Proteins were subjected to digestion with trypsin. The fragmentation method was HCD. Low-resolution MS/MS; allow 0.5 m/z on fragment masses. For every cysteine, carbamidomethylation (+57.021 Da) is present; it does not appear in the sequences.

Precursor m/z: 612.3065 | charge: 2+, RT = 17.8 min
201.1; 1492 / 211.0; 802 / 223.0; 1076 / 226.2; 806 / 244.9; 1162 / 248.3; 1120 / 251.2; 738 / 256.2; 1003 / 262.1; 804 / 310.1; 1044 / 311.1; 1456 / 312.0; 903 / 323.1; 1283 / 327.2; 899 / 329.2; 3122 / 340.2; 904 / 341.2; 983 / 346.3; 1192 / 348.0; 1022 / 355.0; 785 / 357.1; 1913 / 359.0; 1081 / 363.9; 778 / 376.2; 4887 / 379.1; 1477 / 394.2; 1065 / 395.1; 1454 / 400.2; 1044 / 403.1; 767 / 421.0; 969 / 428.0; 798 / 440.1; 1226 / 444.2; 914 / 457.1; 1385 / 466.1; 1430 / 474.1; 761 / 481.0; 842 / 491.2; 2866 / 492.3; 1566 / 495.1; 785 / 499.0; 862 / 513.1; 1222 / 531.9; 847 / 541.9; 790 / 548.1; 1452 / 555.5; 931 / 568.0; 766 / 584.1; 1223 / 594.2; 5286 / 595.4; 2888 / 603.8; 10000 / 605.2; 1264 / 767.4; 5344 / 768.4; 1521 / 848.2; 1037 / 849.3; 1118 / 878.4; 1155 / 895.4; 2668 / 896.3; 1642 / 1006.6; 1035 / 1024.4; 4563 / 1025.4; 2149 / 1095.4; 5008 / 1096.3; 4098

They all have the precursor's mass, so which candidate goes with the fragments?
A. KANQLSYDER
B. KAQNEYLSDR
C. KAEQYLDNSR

Selected: C, KAEQYLDNSR. Number of matched b and y ions: 6 for A, 6 for B and 14 for C.

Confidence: 99%
Annotated peaks:
y2 +SR	262.1
y3 +N	376.2
y4 +D	491.2
y6 +YL	767.4
y7 +Q	895.4
y8 +E	1024.4
y9 +A	1095.4
b3 +KAE	329.2
b4 +Q	457.1
b7 +YLD	848.2
y4-NH3	474.1
y7-NH3	878.4
b3-H2O	311.1
b4-NH3	440.1
y6 isotope	768.4
y7 isotope	896.3
y8 isotope	1025.4
y9 isotope	1096.3